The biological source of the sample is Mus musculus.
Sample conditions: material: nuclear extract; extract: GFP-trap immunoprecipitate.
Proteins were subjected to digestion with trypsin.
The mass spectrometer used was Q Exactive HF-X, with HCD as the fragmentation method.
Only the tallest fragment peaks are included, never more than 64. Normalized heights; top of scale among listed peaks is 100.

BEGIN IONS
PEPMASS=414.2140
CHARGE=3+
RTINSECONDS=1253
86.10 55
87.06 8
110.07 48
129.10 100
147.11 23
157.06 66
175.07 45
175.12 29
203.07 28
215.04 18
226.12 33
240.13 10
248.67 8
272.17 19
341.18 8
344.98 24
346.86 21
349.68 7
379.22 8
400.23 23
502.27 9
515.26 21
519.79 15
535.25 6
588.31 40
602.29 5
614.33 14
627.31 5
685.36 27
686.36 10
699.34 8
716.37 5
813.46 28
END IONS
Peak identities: y1 +R (175.12), y2 +P (272.17), y3 +Q (400.23), y4 +D (515.26), y5 +V (614.33), y6 +A (685.36), y7 +K (813.46), y9(2+) +PQ (519.79), y9(3+) (346.86), b2 +SD (203.07), b6 (627.31), a2 (175.07)
Proposed peptide: SDPQKAVDQPR (firm, 99%)
Modified residues: none | Elemental formula: C51H85N17O19 | Bonds covered: 8 of 10 | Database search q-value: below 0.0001 | From protein: Methyl-CpG-binding domain protein 3 (Mbd3, Q9Z2D8) | Location: 125-135 | Taxon: Mus musculus | Neutral mass: 1239.620 Da | Order not fixed by the main ion series: S1-D2, P3-Q4